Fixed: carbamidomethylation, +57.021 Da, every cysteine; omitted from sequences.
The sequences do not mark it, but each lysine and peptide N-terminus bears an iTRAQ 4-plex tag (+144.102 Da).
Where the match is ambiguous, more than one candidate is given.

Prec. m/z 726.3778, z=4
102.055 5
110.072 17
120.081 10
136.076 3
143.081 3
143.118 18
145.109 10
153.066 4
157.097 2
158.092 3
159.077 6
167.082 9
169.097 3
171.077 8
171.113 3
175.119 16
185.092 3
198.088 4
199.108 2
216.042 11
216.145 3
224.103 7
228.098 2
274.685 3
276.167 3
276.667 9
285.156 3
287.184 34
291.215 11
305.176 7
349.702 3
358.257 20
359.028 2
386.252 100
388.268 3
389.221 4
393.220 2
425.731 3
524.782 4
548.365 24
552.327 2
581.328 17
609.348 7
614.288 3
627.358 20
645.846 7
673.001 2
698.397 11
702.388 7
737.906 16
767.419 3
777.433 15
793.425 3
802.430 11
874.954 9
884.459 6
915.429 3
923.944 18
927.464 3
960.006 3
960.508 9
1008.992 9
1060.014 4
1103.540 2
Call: AAVPSGASTGIY[Phospho]EALELRDNDKTR, probability 75% / AAVPSGAS[Phospho]TGIYEALELRDNDKTR, probability 5% / AAVPSGAST[Phospho]GIYEALELRDNDKTR, probability 5%
Positional isomers that this scan does not fully resolve.
Assignments (top candidate):
- b3, 386.252
- b2, 287.184
- y3, 548.365
- b6, 627.358
- a3, 358.257
- y13²⁺, 923.944
- internal-AV-CO, 143.118
- y8²⁺, 581.328
- y1, 175.119
- y11²⁺, 737.906
- y5, 777.433
- y12²⁺, 802.430
- b7, 698.397
- immonium Y(ph), 216.042
- intact tag, 145.109
- internal-PS-H2O, 167.082
- y15²⁺, 1008.992
- b6-H2O, 609.348
- y9²⁺, 645.846
- y10²⁺, 702.388
- internal-AS, 159.077
- immonium E, 102.055
- y5²⁺, 389.221
- y7²⁺, 524.782
- b8-H2O, 767.419
- internal-AV, 171.113
- b1, 216.145
- internal-PS, 185.092
- immonium Y, 136.076
- y13-NH3²⁺, 915.429
- y3²⁺, 274.685
- y12-H2O²⁺, 793.425
- y2, 276.167
- y1-NH3, 158.092
- y15³⁺, 673.001
- internal-PS-CO, 157.097
- b5-H2O, 552.327

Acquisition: organism=Mus musculus. The study asks how type I interferon (IFN-α) changes protein phosphorylation in the brain. Primary mouse microglia and astrocytes were treated with IFN-α for 0, 5, 15 and 30 min, and cerebella of transgenic GIFN39 mice with brain-targeted IFN-α production were compared with wild-type mice. Conditions were multiplexed with isobaric labels, and peptides were split into phospho-enriched and non-phosphorylated populations with HILIC fractionation. The sample was digested using trypsin. MS/MS acquired on Q Exactive.